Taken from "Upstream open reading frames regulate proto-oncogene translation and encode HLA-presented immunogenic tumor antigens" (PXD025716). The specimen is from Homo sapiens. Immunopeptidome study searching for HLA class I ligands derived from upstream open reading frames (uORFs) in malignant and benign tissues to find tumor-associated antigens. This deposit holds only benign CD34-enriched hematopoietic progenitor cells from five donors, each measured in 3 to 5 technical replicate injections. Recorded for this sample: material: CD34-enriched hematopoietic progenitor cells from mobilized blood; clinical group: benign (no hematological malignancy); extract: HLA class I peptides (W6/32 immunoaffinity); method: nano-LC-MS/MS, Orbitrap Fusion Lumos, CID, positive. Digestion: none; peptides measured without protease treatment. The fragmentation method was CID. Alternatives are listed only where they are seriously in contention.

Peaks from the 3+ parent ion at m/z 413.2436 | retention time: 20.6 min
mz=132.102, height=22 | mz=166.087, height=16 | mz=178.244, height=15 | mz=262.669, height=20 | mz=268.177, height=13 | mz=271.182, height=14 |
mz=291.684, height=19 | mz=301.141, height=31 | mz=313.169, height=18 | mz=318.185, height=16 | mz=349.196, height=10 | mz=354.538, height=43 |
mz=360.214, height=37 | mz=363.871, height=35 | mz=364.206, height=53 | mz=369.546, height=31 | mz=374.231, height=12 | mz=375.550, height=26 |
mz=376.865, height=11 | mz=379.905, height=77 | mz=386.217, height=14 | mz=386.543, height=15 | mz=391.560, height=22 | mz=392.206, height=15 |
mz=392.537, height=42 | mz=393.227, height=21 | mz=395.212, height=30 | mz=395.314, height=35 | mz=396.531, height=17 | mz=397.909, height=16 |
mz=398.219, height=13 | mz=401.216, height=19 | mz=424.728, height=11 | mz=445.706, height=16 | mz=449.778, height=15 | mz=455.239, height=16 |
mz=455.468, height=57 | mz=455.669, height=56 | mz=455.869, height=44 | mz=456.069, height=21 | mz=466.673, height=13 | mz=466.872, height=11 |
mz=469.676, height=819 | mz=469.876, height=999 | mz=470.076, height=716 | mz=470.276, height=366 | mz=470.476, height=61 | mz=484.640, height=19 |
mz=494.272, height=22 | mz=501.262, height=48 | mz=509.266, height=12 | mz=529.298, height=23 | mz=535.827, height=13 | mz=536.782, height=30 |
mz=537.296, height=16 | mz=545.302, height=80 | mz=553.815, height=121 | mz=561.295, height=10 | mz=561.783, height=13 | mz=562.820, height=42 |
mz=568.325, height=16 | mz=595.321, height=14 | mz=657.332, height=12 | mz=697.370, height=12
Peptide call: KRQKEIWHL
Match confidence: 90%
Modifications: none; Elemental formula: C57H92N18O13; Theoretical neutral mass: 1236.7091 Da; Precursor mass error: -0.1 ppm; Intensity explained: 7%; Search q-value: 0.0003; Protein match: Inhibitor of nuclear factor kappa-B kinase subunit alpha (CHUK, O15111); Residues: 645-653; Protein's organism: Homo sapiens; Order taken from the database: K1-K4, W7-H8
Interpreted peaks: y1 at 132.102; b4-NH3²⁺ at 262.669; b2-NH3 at 268.177; b4²⁺ at 271.182; y3 at 455.239; b8-NH3²⁺ at 545.302; b8²⁺ at 553.815; y4 at 568.325; y5 at 697.370